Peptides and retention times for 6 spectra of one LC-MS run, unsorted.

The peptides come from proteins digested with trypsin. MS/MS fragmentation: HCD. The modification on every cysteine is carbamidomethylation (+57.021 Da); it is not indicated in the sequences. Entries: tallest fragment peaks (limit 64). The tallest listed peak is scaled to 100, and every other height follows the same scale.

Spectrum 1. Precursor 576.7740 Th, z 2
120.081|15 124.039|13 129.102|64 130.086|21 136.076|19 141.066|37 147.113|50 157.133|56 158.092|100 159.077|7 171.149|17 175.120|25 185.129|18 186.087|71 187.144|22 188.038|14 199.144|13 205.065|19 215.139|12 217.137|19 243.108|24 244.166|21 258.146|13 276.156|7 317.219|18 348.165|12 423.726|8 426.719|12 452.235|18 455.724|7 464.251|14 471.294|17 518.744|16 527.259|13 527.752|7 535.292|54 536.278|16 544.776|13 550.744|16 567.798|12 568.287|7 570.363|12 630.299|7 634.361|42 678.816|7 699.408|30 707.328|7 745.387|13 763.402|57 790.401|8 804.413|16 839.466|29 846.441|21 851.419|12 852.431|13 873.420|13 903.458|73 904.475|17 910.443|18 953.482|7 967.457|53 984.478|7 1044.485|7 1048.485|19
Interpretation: NAGM[Oxidation]EVAM[Oxidation]GLK
P(correct): 99%
Fragment assignments: 129.102 = y1-H2O | 130.086 = y1-NH3 | 147.113 = y1 | 158.092 = a2 | 186.087 = b2 | 243.108 = b3 | 317.219 = y3 | 423.726 = y8-CH4SO 2+ | 455.724 = y8 2+ | 464.251 = y4 | 471.294 = y5-CH4SO | 535.292 = y5 | 544.776 = parent-CH4SO 2+ | 570.363 = y6-CH4SO | 634.361 = y6 | 699.408 = y7-CH4SO | 745.387 = y7-H2O | 763.402 = y7 | 846.441 = y8-CH4SO | 903.458 = y9-CH4SO | 910.443 = y8 | 967.457 = y9
Retention time: 13.5 min

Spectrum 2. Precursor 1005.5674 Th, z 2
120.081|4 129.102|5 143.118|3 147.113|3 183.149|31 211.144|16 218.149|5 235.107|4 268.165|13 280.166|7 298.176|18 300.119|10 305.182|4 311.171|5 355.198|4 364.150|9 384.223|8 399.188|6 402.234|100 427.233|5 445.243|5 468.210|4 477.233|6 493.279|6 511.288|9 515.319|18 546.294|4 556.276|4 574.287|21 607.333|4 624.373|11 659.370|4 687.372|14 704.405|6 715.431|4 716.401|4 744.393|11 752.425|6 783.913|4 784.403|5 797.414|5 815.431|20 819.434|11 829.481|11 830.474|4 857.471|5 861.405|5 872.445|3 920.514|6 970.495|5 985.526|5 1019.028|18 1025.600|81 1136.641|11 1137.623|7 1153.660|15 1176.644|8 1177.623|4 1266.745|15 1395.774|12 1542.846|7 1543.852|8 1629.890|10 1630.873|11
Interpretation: GIPISFELQPVNSIIPSAK
P(correct): 99%
Fragment assignments: 120.081 = Imm-F | 129.102 = y1-H2O | 143.118 = a2 | 147.113 = y1 | 183.149 = internal IP-CO | 211.144 = internal IP | 218.149 = y2 | 235.107 = internal SF | 268.165 = b3 | 280.166 = internal PIS-H2O | 298.176 = internal PIS | 305.182 = y3 | 311.171 = internal PVN | 364.150 = internal SFE | 384.223 = y4-H2O | 402.234 = y4 | 445.243 = internal PISF | 477.233 = internal ISFE | 511.288 = internal PVNSI | 515.319 = y5 | 574.287 = internal PISFE | 624.373 = internal PVNSII | 687.372 = internal PISFEL | 715.431 = y7 | 716.401 = a7 | 744.393 = b7 | 815.431 = y15 2+ | 829.481 = y8 | 857.471 = b8 | 920.514 = y17 2+ | 985.526 = b9 | 1025.600 = y10 | 1136.641 = y11-NH3 | 1153.660 = y11 | 1266.745 = y12 | 1395.774 = y13 | 1542.846 = y14 | 1543.852 = y14 M+1 | 1629.890 = y15
Retention time: 71.7 min

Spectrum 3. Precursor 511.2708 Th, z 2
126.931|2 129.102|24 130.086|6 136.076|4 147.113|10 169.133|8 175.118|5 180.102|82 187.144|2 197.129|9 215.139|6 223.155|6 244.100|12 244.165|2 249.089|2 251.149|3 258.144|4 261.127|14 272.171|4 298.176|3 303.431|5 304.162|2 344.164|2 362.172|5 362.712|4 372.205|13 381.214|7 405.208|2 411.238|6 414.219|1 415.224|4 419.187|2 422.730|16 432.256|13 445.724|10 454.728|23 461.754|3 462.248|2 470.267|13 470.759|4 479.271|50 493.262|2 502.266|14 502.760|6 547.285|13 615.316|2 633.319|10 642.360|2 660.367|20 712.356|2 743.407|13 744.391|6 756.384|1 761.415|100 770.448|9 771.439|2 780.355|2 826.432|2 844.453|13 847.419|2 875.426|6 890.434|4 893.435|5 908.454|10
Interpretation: LM[Oxidation]TIKDER
P(correct): 99%
Fragment assignments: 175.118 = y1 | 187.144 = internal TI-CO | 197.129 = b2-CH4SO | 215.139 = internal TI | 249.089 = internal M[Oxidation]T | 261.127 = b2 | 298.176 = b3-CH4SO | 304.162 = y2 | 344.164 = b3-H2O | 362.172 = b3 | 372.205 = y6-H2O 2+ | 381.214 = y6 2+ | 419.187 = y3 | 422.730 = y7-CH4SO 2+ | 445.724 = y7-H2O 2+ | 454.728 = y7 2+ | 479.271 = parent-CH4SO 2+ | 502.266 = parent-H2O 2+ | 502.760 = parent-NH3 2+ | 547.285 = y4 | 642.360 = y5-H2O | 660.367 = y5 | 743.407 = y6-H2O | 744.391 = y6-NH3 | 761.415 = y6 | 844.453 = y7-CH4SO | 847.419 = b7 | 890.434 = y7-H2O | 908.454 = y7
Retention time: 5.4 min

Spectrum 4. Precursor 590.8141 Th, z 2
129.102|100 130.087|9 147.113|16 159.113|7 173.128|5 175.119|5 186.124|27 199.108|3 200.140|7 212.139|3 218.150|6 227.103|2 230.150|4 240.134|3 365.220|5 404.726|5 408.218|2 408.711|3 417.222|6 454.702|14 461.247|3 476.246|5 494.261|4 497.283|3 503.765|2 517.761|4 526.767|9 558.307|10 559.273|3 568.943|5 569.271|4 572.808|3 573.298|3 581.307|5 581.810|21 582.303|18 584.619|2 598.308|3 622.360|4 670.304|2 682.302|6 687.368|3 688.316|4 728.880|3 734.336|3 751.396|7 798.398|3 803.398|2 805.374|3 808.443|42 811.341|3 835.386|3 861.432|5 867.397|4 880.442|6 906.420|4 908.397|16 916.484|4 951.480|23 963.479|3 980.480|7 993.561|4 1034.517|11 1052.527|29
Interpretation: KTAEEKEFAK
P(correct): 99%
Fragment assignments: 129.102 = y1-H2O | 130.087 = y1-NH3 | 147.113 = y1 | 200.140 = y2-H2O | 212.139 = b2-H2O | 218.150 = y2 | 230.150 = b2 | 365.220 = y3 | 408.711 = b7 2+ | 476.246 = y8 2+ | 494.261 = y4 | 517.761 = b9 2+ | 526.767 = y9 2+ | 559.273 = b5 | 581.810 = parent-H2O 2+ | 582.303 = parent-NH3 2+ | 622.360 = y5 | 687.368 = b6 | 751.396 = y6 | 798.398 = b7-H2O | 880.442 = y7 | 951.480 = y8 | 963.479 = b8 | 1034.517 = b9 | 1052.527 = y9
Retention time: 0.7 min

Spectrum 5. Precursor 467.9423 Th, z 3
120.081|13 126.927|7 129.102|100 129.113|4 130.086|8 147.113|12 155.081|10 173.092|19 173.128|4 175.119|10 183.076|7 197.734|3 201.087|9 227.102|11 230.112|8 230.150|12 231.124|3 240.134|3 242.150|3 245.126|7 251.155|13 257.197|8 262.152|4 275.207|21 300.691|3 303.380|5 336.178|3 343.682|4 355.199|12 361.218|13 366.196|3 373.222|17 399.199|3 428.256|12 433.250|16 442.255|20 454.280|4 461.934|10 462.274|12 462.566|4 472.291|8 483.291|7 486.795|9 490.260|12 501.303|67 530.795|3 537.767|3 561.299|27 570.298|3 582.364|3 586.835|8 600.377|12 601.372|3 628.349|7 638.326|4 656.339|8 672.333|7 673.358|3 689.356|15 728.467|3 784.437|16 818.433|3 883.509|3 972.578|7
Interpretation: EATKPFKVPEKK
P(correct): 99%
Fragment assignments: 120.081 = Imm-F | 129.102 = y1-H2O | 130.086 = y1-NH3 | 147.113 = y1 | 173.092 = a2 | 183.076 = b2-H2O | 201.087 = b2 | 227.102 = internal PE | 230.150 = internal TK | 242.150 = y4-H2O 2+ | 245.126 = internal PF | 251.155 = y4 2+ | 257.197 = y2-H2O | 275.207 = y2 | 300.691 = y5 2+ | 355.199 = internal PEK | 373.222 = internal KPF | 442.255 = b8-H2O 2+ | 461.934 = parent-H2O 3+ | 462.274 = parent-NH3 3+ | 472.291 = internal PFKV | 483.291 = y4-H2O | 486.795 = y8 2+ | 501.303 = y4 | 582.364 = y5-H2O | 600.377 = y5 | 601.372 = y10 2+ | 628.349 = b11 2+ | 656.339 = b6-H2O | 728.467 = y6 | 784.437 = b7-H2O | 883.509 = b8-H2O | 972.578 = y8
Further peaks fit a co-eluting peptide: AEKHTFQAEVSR, charge 3, m/z 468.24; its peaks: 175.119 = y1 | 262.152 = y2 | 361.218 = y3 | 490.260 = y4 | 561.299 = y5 | 689.356 = y6
Retention time: 5.2 min

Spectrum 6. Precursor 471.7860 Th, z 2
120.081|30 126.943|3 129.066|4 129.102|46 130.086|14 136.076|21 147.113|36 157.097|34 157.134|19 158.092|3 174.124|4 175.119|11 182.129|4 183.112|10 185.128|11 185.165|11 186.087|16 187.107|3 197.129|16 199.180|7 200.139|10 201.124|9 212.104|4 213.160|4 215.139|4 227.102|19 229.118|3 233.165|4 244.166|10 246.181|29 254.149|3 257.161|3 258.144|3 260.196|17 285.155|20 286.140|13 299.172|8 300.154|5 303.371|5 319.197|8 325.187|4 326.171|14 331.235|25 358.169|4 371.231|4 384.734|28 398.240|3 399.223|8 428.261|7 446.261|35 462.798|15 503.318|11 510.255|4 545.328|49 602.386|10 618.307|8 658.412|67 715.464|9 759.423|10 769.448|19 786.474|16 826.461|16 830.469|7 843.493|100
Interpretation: VGQLVDALK
P(correct): 99%
Fragment assignments: 129.102 = a2 | 130.086 = y1-NH3 | 147.113 = y1 | 157.097 = b2 | 157.134 = internal AL-CO | 158.092 = internal GQ-CO | 185.128 = internal AL | 185.165 = internal LV-CO | 186.087 = internal GQ | 213.160 = internal LV | 257.161 = a3 | 260.196 = y2 | 285.155 = b3 | 286.140 = internal VDA | 299.172 = internal GQL | 300.154 = internal DAL | 331.235 = y3 | 384.734 = y7-H2O 2+ | 398.240 = b4 | 399.223 = internal LVDA | 446.261 = y4 | 545.328 = y5 | 658.412 = y6 | 769.448 = y7-NH3 | 786.474 = y7 | 826.461 = y8-NH3 | 843.493 = y8
Retention time: 30.7 min